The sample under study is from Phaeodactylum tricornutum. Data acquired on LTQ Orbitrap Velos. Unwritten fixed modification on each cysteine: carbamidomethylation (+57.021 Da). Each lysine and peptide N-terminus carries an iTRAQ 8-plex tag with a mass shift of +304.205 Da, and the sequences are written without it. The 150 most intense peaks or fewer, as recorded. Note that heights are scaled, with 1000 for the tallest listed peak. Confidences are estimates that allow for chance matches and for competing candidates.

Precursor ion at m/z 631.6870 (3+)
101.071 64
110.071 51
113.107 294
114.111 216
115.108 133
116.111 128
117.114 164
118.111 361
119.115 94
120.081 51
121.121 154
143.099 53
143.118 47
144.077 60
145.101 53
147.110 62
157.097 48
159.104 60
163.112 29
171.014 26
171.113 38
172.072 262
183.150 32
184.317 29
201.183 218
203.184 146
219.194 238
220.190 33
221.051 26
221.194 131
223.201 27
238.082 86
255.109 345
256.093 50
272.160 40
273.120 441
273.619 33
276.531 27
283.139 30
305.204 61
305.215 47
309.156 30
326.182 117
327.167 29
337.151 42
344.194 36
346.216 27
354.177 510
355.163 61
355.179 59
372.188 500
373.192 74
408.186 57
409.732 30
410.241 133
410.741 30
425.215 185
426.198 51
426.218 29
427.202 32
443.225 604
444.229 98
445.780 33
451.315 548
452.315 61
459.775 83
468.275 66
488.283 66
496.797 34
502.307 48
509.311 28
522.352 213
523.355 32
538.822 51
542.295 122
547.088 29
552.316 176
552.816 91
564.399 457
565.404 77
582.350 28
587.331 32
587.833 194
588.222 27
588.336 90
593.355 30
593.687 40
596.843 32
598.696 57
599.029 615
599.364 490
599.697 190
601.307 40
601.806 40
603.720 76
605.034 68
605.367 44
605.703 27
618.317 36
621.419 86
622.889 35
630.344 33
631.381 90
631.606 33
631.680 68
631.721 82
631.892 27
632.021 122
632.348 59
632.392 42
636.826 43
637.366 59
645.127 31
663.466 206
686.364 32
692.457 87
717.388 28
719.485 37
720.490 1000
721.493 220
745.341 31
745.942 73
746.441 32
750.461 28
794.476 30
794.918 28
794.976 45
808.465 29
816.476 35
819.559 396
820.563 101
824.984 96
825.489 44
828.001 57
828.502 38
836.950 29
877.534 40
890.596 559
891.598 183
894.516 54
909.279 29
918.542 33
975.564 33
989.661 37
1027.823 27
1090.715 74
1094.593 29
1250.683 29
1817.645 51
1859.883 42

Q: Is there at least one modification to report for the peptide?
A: Yes, phosphorylation on S5.

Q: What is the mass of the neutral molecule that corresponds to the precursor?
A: It comes to 1892.039 Da, via (m/z − 1.00728) × 3.

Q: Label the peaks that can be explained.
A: immonium Q (101.071); tag reporter (113.107); tag reporter (114.111); tag reporter (115.108); tag reporter (116.111); tag reporter (117.114); tag reporter (118.111); tag reporter (119.115); tag reporter (121.121); intact tag (305.215); b5-H3PO4++ (410.241); b5-H3PO4++ 13C (410.741); y1+ (451.315); y1+ 13C (452.315); b6-H3PO4++ (459.775); b7-H3PO4++ (488.283); y2+ (522.352); y2+ 13C (523.355); b8-H3PO4++ (552.316); b8-H3PO4++ 13C (552.816); b9-H3PO4++ (587.833); b9-H3PO4++ 13C (588.336); y9-H3PO4++ (596.843); parent-H3PO4+++ (599.029); parent-H3PO4+++ 13C (599.364); parent-H3PO4+++ 13C2 (599.697); b8++ (601.307); b8++ 13C (601.806); y3+ (621.419); parent+++ (631.680); parent+++ 13C (632.021); parent+++ 13C2 (632.348); b9++ (636.826); b10-H3PO4++ (637.366); b10++ (686.364); y4+ (692.457); b4+ (750.461); y6+ (877.534); b6-H3PO4+ (918.542); b7-H3PO4+ (975.564)

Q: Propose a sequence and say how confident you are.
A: ARAFS(ph)VGQAVAK (confident)